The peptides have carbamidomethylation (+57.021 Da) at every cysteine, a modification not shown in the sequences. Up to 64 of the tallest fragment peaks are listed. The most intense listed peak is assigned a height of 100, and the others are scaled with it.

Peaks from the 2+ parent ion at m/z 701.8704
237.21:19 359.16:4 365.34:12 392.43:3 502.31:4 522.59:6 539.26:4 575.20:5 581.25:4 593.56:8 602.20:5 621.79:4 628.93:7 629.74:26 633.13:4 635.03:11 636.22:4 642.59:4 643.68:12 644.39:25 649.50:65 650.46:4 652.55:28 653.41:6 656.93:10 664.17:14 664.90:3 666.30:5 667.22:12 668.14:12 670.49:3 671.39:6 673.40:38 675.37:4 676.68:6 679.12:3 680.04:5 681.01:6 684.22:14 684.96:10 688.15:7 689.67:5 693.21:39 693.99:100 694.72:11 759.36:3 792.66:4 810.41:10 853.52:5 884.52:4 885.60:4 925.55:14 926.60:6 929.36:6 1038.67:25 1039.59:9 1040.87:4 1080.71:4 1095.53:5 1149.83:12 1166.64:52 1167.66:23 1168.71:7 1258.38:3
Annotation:
- b2, 237.21
- b3, 365.34
- y4, 392.43
- y5, 539.26
- b5, 593.56
- y6 or y12++, 652.55
- precursor-H2O++, 693.21
- y8, 810.41
- y9, 925.55
- y9 M+1, 926.60
- y10, 1038.67
- y10 M+1, 1039.59
- b10-H2O, 1080.71
- y11, 1166.64
- y11 M+1, 1167.66
Putative IDs:
1. VHQIDSAIFSGTK: 99%
Formula: C62H99N17O20; Theoretical neutral mass: 1401.7252 Da; Precursor error: +0.7 ppm; Bonds covered: 6 of 12; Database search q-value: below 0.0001; Residues the ladder does not order: V1-H2, S6-I8, S10-K13

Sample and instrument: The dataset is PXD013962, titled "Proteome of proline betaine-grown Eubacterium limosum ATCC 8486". This one is from Eubacterium limosum. The study asks which enzymes let the human gut acetogen Eubacterium limosum demethylate proline betaine to N-methyl proline. Cells grown on defined medium with proline betaine were profiled by proteomics, and the proteomes were compared with lactate-grown cells to find the proline betaine:tetrahydrofolate methyltransferase system. Recorded for this sample: strain: ATCC 8486; material: cells; medium: defined medium with 50 mM proline betaine; treatment: growth substrate proline betaine. Proteolysis was carried out with trypsin. Instrument for these spectra: Orbitrap Fusion. Low-resolution MS/MS; allow 0.5 m/z on fragment masses.